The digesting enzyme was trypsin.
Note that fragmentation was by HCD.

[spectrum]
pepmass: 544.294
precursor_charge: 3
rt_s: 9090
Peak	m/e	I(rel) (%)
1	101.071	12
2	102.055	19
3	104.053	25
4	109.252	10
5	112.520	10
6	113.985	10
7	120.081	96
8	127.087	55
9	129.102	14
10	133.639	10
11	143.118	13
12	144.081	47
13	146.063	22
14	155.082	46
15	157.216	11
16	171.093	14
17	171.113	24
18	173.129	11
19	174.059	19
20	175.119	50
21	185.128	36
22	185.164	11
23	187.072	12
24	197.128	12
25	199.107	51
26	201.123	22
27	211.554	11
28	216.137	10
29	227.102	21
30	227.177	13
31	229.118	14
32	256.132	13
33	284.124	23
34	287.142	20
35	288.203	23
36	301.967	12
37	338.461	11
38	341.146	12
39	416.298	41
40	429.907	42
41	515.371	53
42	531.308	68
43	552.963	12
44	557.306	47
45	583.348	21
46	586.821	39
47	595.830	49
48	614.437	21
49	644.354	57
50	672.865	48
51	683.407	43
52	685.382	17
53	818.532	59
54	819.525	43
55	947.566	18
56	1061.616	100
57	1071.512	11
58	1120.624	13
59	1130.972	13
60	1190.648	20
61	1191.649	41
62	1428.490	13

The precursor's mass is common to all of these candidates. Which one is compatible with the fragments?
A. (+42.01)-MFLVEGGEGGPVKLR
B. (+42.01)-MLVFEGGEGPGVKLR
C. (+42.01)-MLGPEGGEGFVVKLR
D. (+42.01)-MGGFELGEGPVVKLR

Chosen: C ((+42.01)-MLGPEGGEGFVVKLR). The b and y ion matches total 5 for A, 7 for B, 15 for C and 6 for D.

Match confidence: 0.99
Interpreted peaks:
- 102.055: immonium E
- 104.053: immonium M
- 120.081: immonium F
- 127.087: int. GP-28
- 143.118: int. LG-28
- 146.063: a1
- 155.082: int. GP
- 171.113: int. LG
- 174.059: b1
- 175.119: y1
- 187.072: int. EG
- 199.107: int. PE-28
- 227.102: int. PE
- 284.124: int. GPE
- 287.142: b2
- 288.203: y2
- 341.146: int. GPEG
- 416.298: y3
- 429.907: y12^3+
- 515.371: y4
- 531.308: y10^2+
- 586.821: y11-18^2+
- 595.830: y11^2+
- 614.437: y5
- 644.354: y12^2+
- 672.865: y13^2+
- 818.532: y7
- 947.566: y8
- 1061.616: y10
- 1190.648: y11